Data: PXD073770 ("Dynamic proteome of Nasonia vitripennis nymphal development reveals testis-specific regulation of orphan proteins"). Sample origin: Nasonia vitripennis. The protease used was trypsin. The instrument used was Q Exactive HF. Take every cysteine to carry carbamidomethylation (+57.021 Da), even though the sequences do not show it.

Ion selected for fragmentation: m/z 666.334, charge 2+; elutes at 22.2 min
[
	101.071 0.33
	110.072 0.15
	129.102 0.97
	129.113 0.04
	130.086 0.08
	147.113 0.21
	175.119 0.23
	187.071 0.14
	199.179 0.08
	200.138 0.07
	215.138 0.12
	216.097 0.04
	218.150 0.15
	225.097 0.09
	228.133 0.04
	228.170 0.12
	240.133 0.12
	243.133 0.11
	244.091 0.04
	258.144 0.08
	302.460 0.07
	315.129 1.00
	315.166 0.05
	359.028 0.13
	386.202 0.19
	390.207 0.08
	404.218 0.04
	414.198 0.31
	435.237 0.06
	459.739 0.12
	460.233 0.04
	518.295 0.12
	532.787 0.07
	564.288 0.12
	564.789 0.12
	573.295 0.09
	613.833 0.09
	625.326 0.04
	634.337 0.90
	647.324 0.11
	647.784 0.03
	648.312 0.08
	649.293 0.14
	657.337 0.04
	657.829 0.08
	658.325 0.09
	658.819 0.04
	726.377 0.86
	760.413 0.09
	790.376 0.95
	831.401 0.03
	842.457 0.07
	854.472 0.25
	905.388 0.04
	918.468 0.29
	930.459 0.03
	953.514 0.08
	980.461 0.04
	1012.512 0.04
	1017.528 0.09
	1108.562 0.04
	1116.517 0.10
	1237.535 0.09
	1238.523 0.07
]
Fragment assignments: 175.119 [y1 +R] | 435.237 [y3 +LM(ox)] | 790.376 [y6 +PEE] | 918.468 [y7 +K] | 459.739 [y7^2] | 1017.528 [y8 +V] | 187.071 [b2 +AD] | 315.129 [b3 +Q] | 414.198 [b4 +V] | 726.377 [y6-CH4SO] | 854.472 [y7-CH4SO] | 564.789 [y9-NH3^2] | 386.202 [a4] | 634.337 [prec-CH4SO^2] | 101.071 [imm(Q)] | 129.113 [imm(R)]
Assignment: ADQVKPEELM(ox)R
Conf.: confident, 99%
Also possible: -
PTMs: oxidation on M10
Chemical formula: C55H94N16O20S
Calculated mass: 1330.6551 Da
Matched intensity: 55%
Cleavages seen: 6 of 10
Observed mass: 1330.653 Da